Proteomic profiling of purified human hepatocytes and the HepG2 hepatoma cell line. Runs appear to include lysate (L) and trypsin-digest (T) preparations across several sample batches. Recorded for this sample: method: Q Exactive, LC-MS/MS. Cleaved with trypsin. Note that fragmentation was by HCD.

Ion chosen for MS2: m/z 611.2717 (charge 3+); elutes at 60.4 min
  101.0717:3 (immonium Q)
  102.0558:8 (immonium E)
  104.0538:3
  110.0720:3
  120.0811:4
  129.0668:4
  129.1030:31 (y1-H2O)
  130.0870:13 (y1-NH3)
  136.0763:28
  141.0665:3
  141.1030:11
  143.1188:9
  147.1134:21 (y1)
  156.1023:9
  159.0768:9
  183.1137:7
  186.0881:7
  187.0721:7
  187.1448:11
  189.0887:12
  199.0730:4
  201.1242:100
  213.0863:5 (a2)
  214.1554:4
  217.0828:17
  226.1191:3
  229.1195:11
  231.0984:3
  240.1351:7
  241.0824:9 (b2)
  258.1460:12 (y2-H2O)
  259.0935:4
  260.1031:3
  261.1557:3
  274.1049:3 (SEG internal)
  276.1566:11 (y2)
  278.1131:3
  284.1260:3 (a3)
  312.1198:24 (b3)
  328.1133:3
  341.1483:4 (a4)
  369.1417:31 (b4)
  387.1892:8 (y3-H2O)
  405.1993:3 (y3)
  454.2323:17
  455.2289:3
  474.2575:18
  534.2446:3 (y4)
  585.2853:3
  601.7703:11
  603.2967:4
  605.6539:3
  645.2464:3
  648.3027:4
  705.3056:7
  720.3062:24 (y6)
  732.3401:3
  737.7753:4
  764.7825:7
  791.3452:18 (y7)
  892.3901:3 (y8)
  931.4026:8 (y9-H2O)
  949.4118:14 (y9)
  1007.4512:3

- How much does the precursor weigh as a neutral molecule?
  Applying (m/z − 1.00728) × 3 yields 1830.793 Da.

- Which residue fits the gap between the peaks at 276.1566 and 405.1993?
  The residue matching the gap of 129.0427 is glutamate (E), residue mass 129.0426.

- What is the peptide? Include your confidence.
  (pyro)-QEAGISEGQGTAGEEEEK
Probability: 99%

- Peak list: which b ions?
  b2, b3 and b4.